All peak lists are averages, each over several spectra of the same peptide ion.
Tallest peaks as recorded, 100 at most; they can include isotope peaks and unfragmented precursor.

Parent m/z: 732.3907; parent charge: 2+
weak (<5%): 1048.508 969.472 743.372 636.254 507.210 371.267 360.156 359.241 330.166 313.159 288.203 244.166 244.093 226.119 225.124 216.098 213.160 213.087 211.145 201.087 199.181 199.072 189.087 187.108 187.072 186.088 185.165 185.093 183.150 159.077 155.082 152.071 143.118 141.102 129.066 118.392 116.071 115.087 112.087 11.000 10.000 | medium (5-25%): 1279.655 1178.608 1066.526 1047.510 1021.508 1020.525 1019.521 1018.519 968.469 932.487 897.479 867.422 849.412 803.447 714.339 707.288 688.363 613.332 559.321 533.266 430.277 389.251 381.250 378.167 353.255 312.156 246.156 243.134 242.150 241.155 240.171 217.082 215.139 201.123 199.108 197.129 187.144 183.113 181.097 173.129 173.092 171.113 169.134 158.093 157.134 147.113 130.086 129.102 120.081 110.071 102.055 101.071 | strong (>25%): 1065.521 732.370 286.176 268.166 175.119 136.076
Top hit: LATLPTY[+15.9949]EEAIAR
ID confidence: high, 99%
Modified residues: oxidation on Y7; Monoisotopic mass: 1462.7668 Da; Protein: Large ribosomal subunit protein uL10 (rplJ, P0A7J3); Location: 126-138; Organism: Escherichia coli
Annotation:
175.119: y1
246.156: y2
359.241: y3
430.277: y4
559.321: y5
688.363: y6
867.422: y7
968.469: y8
1065.521: y9
533.266: y9(2+)
1178.608: y10
1279.655: y11
286.176: b3
158.093: y1-17
849.412: y7-18
1047.510: y9-18
268.166: b3-18
381.250: b4-18
157.134: a2
155.082: internal-AT-18
171.113: internal-PT-28
173.092: internal-AT
181.097: internal-PT-18
183.150: internal-LP-28
187.144: internal-TL-28
197.129: internal-TL-18
199.108: internal-PT
201.087: internal-EA
211.145: internal-LP
215.139: internal-TL
360.156: internal-PTY[+15.9949]-18
378.167: internal-PTY[+15.9949]
507.210: internal-PTY[+15.9949]E
636.254: internal-PTY[+15.9949]EE
707.288: internal-PTY[+15.9949]EEA
102.055: imm E
112.087: imm R-17
136.076: imm Y
969.472: y8 isotope
1048.508: y9-18 isotope
1066.526: y9 isotope

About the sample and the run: The sample is from Escherichia coli. MS/MS fragmentation: HCD.